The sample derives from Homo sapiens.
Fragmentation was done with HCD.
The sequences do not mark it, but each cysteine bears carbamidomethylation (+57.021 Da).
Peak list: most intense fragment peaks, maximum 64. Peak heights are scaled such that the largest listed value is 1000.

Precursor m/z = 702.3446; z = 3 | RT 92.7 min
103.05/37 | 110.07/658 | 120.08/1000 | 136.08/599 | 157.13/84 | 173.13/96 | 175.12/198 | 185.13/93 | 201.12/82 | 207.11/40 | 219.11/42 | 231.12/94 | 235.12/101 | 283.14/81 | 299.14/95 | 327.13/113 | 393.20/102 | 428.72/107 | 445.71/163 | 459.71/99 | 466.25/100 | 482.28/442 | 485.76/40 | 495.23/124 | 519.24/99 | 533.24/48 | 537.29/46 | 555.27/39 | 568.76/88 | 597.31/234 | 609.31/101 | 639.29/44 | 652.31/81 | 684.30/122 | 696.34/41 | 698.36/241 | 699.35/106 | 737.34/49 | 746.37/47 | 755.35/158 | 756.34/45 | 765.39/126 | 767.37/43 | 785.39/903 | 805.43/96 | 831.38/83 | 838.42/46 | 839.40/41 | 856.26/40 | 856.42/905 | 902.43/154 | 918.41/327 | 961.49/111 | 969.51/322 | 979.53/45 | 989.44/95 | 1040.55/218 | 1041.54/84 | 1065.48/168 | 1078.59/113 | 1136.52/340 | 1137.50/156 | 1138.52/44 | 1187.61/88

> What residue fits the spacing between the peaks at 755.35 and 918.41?
Taking the difference yields 163.06, in agreement with tyrosine (Y), residue mass 163.06.

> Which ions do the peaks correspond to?
y_1 = 175.12 | y_4 = 482.28 | y_5 = 597.31 | y_6 = 698.36 | y_7 = 785.39 | y_7++ = 393.20 | y_8 = 856.42 | y_8++ = 428.72 | y_9 = 969.51 | y_10 = 1040.55 | y_11 = 1187.61 | b_6 = 684.30 | b_7 = 755.35 | b_8 = 918.41 | b_8++ = 459.71 | b_9 = 1065.48 | b_9++ = 533.24 | b_10 = 1136.52 | b_10++ = 568.76 | y_7-H2O = 767.37 | y_8-H2O = 838.42 | y_8-NH3 = 839.40 | b_7-H2O = 737.34 | b_12-NH3++ = 652.31 | a_2 = 207.11 | parent-H2O+++ = 696.34 | int. AL-CO = 157.13 | int. AL = 185.13 | int. FA = 219.11 | int. PH = 235.12 | H immonium = 110.07 | F immonium = 120.08 | Y immonium = 136.08

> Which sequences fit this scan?
1) FSPHSQAYFALASTDGHLR (99%)

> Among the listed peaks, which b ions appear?
b6, b7, b8, b9 and b10.

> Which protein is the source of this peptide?
WD repeat-containing protein 43 (WDR43, Q15061), residues 21 to 39.

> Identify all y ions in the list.
y1, y4, y5, y6, y7, y8, y9, y10 and y11.